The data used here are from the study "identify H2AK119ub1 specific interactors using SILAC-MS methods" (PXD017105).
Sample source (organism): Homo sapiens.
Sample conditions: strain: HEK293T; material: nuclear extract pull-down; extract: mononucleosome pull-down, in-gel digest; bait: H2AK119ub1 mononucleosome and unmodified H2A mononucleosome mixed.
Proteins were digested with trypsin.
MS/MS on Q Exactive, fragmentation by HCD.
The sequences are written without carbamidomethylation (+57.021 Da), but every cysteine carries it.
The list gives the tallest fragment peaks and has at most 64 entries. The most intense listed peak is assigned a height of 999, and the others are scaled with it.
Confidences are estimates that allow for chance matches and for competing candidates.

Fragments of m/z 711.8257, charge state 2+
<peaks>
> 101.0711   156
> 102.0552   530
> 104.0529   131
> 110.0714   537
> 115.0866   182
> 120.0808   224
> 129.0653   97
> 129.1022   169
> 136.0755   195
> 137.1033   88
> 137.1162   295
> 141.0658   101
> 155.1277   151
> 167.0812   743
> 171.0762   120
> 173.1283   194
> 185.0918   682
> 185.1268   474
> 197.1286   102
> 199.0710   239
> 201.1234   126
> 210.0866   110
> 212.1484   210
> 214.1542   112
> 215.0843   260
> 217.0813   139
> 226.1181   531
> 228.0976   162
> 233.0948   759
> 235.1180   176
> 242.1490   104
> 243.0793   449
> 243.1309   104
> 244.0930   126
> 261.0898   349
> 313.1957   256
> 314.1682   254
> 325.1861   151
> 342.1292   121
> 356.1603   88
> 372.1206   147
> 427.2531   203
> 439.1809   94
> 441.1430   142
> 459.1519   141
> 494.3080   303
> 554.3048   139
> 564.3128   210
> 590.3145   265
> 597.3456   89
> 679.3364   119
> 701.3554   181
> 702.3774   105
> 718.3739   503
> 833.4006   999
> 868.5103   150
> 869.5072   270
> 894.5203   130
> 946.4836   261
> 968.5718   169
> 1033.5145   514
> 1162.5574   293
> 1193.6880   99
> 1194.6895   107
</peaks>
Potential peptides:
1) EMESIDQYIER(+10.01): very strong
Modifications: a heavy SILAC label on R11
Calculated mass: 1421.6372 Da
Mass error: -0.3 ppm
Bonds covered: 9 of 10
Protein match: Nucleolar and spindle-associated protein 1 (NUSAP1, Q9BXS6)
Taxon: Homo sapiens
Marked peaks:
  185.1268 y1
  314.1682 y2
  427.2531 y3
  590.3145 y4
  718.3739 y5
  833.4006 y6
  946.4836 y7
  1033.5145 y8
  1162.5574 y9
  261.0898 b2
  243.0793 b2-H2O
  372.1206 b3-H2O
  459.1519 b4-H2O
  102.0552 a1
  233.0948 a2
  173.1283 SI-CO internal
  199.0710 ES-H2O internal
  201.1234 SI internal
  217.0813 ES internal
  243.1309 IE internal
  244.0930 DQ internal
  101.0711 Imm-Q
  104.0529 Imm-M
  136.0755 Imm-Y